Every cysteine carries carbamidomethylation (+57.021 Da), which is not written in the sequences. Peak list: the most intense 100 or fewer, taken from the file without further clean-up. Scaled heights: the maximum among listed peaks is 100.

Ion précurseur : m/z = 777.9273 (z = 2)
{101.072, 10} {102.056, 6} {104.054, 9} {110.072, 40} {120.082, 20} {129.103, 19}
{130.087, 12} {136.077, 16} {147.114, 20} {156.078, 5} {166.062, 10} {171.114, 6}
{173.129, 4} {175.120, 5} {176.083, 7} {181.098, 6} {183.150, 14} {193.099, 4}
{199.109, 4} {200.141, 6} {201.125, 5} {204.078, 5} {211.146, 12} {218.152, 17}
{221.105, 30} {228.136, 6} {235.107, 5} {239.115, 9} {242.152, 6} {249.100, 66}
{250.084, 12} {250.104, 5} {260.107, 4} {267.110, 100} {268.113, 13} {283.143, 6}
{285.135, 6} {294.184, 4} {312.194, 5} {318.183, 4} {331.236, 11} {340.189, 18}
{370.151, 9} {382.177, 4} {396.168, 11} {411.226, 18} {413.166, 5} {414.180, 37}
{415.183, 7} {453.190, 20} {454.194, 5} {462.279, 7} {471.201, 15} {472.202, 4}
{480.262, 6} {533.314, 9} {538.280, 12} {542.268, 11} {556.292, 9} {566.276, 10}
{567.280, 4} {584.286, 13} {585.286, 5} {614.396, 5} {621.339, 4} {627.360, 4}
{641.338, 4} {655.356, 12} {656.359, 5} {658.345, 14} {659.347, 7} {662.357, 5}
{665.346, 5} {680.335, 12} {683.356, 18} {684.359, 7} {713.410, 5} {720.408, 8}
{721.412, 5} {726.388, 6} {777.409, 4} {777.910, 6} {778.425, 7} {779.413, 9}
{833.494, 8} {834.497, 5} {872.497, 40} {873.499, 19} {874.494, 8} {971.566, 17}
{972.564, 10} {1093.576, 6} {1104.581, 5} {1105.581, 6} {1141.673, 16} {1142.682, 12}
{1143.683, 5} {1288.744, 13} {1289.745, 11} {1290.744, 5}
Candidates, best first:
1. EHFGIVPLEAMLAK, probability 99%
Modifications: none; Elemental formula: C72H115N17O19S; Calculated mass: 1553.8276 Da; Intensity explained: 72%; Backbone bonds with an ion: 12 of 13; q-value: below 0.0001; Neutral mass: 1553.840 Da; Order not shown by the fragments: P7-L8
Explained peaks: 102.056 is a1+, 104.054 is imm. M, 110.072 is imm. H, 120.082 is imm. F, 129.103 is y1-H2O+, 130.087 is y1-NH3+, 147.114 is y1+, 171.114 is internal GI, 183.150 is internal PL-CO, 200.141 is y2-H2O+, 201.125 is y2-NH3+, 211.146 is internal PL, 218.152 is y2+, 239.115 is a2+, 249.100 is b2-H2O+, 250.104 is b2-H2O+ isotope, 267.110 is b2+, 268.113 is b2+ isotope, 285.135 is internal HF, 318.183 is internal FGI, 331.236 is y3+, 340.189 is internal PLE, 396.168 is b3-H2O+, 411.226 is internal PLEA, 414.180 is b3+, 415.183 is b3+ isotope, 453.190 is b4-H2O+, 454.194 is b4-H2O+ isotope, 462.279 is y4+, 471.201 is b4+, 472.202 is b4+ isotope, 533.314 is y5+, 542.268 is internal PLEAM, 556.292 is a5+, 566.276 is b5-H2O+, 567.280 is b5-H2O+ isotope, 584.286 is b5+, 585.286 is b5+ isotope, 655.356 is a6+, 656.359 is a6+ isotope, 662.357 is y6+, 665.346 is b6-H2O+, 683.356 is b6+, 684.359 is b6+ isotope, 713.410 is y13++, 872.497 is y8+, 873.499 is y8+ isotope, 971.566 is y9+, 972.564 is y9+ isotope, 1093.576 is b10+, 1141.673 is y11+, 1142.682 is y11+ isotope, 1143.683 is y11+ 2nd isotope, 1288.744 is y12+, 1289.745 is y12+ isotope, 1290.744 is y12+ 2nd isotope

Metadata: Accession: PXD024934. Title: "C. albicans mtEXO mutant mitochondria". The sample under study is from Candida albicans. The peptides come from proteins digested with trypsin. The instrument in this experiment was LTQ Orbitrap Elite; ions were fragmented by HCD.